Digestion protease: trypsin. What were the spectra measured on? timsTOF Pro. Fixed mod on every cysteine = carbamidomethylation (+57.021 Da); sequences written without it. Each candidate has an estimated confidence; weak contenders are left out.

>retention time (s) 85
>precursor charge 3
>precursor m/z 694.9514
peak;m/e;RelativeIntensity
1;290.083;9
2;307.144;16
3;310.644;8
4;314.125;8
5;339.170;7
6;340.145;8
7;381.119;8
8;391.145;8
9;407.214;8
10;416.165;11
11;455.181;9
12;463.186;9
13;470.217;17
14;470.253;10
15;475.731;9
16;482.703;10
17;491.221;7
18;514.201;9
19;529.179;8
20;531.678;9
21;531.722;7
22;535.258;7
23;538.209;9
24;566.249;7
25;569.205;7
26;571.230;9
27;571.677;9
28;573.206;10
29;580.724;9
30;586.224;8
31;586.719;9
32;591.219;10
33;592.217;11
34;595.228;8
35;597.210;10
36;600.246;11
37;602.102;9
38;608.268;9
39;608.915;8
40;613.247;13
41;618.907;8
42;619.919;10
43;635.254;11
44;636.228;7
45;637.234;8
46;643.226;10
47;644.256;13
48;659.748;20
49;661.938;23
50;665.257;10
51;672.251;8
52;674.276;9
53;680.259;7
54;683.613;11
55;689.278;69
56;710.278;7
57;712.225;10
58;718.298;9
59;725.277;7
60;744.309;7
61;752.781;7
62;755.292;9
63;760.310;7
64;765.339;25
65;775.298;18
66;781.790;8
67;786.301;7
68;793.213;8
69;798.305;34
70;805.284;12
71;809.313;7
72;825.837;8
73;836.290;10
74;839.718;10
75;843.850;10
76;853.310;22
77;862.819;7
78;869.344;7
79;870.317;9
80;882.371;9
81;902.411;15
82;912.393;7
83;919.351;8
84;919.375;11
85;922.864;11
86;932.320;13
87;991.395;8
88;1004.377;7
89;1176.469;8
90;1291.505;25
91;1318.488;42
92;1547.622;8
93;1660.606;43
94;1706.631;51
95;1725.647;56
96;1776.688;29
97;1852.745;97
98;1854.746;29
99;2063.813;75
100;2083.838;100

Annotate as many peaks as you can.
* 307.144 = y(2) +CK
* 535.258 = y(4) +EV
* 765.339 = y(6) +TE
* 902.411 = y(7) +H
* 531.722 = y(8)++ +C
* 1176.469 = y(9) +N
* 718.298 = y(11)++ +MQ
* 798.305 = y(12)++ +C
* 862.819 = y(13)++ +E
* 1852.745 = y(14) +K
* 991.395 = y(15)++ +E
* 591.219 = b(9)++
* 1318.488 = b(10) +H
* 659.748 = b(10)++
* 710.278 = b(11)++ +T
* 1776.688 = b(14) +EEV
* 644.256 = y(10)-NH3++
* 1706.631 = y(13)-H2O
* 470.217 = b(4)-H2O
* 1004.377 = b(8)-NH3
* 1660.606 = b(13)-NH3
* 689.278 = precursor-NH3+++

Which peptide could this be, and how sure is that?
TEKECMQNCHTEEVCK
Probability correct: 99%

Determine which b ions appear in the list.
b9, b10, b11 and b14.

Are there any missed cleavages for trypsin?
Yes, 1; the enzyme did not cut after K3.

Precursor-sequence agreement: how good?
m/z calculated: 694.9498. Resulting error: +2.3 ppm.